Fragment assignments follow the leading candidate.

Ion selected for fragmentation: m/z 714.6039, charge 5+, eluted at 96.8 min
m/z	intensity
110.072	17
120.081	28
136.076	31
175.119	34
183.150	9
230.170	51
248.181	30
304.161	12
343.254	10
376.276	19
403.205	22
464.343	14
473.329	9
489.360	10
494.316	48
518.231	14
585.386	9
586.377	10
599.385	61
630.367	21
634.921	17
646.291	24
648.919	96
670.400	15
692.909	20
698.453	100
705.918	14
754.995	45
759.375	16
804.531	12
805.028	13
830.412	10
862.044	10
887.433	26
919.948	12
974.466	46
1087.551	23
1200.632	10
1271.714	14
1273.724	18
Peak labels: y1 175.119, y3 403.205, y4 518.231, y5 646.291, y6 759.375, y7 830.412, y8 887.433, y9 974.466, y10 1087.551, y11 1200.632, b4 630.367, b5 2+ 494.316, b7 2+ 599.385, b8 2+ 648.919, b9 2+ 698.453, b10 2+ 754.995, b11 2+ 804.531, b12 2+ 862.044, whole tag 230.170, b11 2+ iso1 805.028
Plausible peptides:
1. [TMT6plex]-ALTDK[TMT6plex]PLVVLVDGGSASASEILSGALQDNNR: strong
Mods: a TMT 6/10/11-plex tag on the N-terminus and a TMT 6/10/11-plex tag on K5
Formula: C148[13C]8H264N40[15N]2O52
Backbone bonds with an ion: 18 of 30
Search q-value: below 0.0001
Protein match: Carboxyl-terminal-processing protease (Synpcc7942_0712, Q31QC5)
Position in protein: 301-331
Organism: Synechococcus elongatus
Neutral mass: 3567.983 Da

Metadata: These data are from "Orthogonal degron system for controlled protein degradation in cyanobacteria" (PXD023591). Taxonomy: Synechococcus elongatus PCC 7942 = FACHB-805. Sample details: strain: PCC 7942; method: TMT labelling, nanoLC-MS/MS Q Exactive HF-X, HCD DDA; mixed conditions: uninduced, 2 h induced, 4 h induced degron system (3 replicates each). Proteins were subjected to digestion with trypsin.